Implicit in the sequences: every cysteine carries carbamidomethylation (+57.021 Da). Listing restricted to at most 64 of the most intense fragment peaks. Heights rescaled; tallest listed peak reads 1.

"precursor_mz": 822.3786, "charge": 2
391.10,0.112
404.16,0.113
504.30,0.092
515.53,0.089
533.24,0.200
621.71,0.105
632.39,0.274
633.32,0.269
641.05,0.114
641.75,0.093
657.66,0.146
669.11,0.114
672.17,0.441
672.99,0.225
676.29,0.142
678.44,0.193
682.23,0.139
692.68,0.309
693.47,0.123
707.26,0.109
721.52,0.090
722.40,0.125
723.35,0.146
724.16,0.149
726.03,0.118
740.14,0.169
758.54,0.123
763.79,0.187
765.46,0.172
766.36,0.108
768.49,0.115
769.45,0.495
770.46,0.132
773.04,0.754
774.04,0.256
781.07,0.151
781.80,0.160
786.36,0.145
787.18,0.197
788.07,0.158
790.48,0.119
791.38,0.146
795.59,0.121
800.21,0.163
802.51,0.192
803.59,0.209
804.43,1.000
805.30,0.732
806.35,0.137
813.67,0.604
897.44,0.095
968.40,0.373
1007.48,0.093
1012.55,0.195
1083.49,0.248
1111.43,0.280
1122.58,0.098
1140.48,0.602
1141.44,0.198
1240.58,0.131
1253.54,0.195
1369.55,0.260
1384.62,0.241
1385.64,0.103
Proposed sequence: VCMLGDAQHVEEAGK
Confidence: 99%
Not ruled out: -
Chemical formula: C67H110N20O24S2; Mass error: -1.0 ppm; Matched intensity: 44%; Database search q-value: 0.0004; Order taken from the database: A13-K15
Annotated peaks: 404.16 [y4]; 533.24 [y5]; 632.39 [y6]; 769.45 [y7]; 897.44 [y8]; 968.40 [y9]; 1083.49 [y10]; 1140.48 [y11]; 1253.54 [y12]; 1384.62 [y13]; 692.68 [y13 2+]; 773.04 [y14 2+]; 391.10 [b3]; 504.30 [b4]; 676.29 [b6]; 1012.55 [b9]; 1111.43 [b10]; 1240.58 [b11]; 1369.55 [b12]; 813.67 [p-H2O 2+]; 770.46 [y7 isotope]; 1141.44 [y11 isotope]; 1385.64 [y13 isotope]

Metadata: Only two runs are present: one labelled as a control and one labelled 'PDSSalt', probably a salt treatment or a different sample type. Protein cleavage by trypsin. Fragmented by CID. Expect fragment mass errors of up to 0.5 m/z.